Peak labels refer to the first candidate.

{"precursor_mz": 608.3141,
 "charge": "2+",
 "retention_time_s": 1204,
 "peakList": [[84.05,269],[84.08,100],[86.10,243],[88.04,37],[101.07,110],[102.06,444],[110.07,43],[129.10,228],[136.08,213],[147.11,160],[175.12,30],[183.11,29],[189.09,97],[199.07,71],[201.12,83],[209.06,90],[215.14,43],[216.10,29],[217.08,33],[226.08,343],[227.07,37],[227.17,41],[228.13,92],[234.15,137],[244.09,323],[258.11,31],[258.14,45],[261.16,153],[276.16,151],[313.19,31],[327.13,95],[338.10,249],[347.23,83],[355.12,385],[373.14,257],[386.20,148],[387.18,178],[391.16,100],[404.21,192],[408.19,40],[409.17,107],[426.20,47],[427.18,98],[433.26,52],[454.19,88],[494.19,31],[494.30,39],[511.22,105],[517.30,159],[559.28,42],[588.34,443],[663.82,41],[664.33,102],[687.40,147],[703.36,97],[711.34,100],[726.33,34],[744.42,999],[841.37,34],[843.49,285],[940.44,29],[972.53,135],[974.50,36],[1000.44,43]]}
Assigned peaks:
mz,ion
147.11,y1
276.16,y2
404.21,y3
517.30,y4
588.34,y5
687.40,y6
744.42,y7
843.49,y8
972.53,y9
244.09,b2
373.14,b3
129.10,y1-18
258.14,y2-18
386.20,y3-18
387.18,y3-17
226.08,b2-18
227.07,b2-17
355.12,b3-18
454.19,b4-18
511.22,b5-18
102.06,a1
216.10,a2
228.13,int(GVA)
258.11,int(QE)
313.19,int(AIQ)
84.05,E-18 immonium
84.08,K-17 immonium
86.10,L/I immonium
101.07,Q immonium
Match: ENEVGVAIQEK [secure, 99%]
PTMs: none
Chemical formula: C51H86N14O20
Calculated monoisotopic mass: 1214.6143 Da
Mass error: -0.5 ppm
Protein's organism: Homo sapiens
Neutral mass: 1214.614 Da
Order taken from the database: E1-N2

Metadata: Source species: Homo sapiens. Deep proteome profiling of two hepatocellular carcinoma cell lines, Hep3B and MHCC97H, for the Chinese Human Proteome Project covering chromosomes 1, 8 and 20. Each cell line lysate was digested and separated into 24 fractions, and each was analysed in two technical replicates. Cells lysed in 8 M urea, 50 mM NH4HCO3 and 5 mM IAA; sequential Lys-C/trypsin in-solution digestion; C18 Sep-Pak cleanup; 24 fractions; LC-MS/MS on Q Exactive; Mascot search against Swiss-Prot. The sample: run type: fraction series; strain: MHCC97H; material: cells; health: hepatocellular carcinoma; method: Q Exactive, data-dependent LC-MS/MS; fraction: fraction 15. Fragmentation = HCD.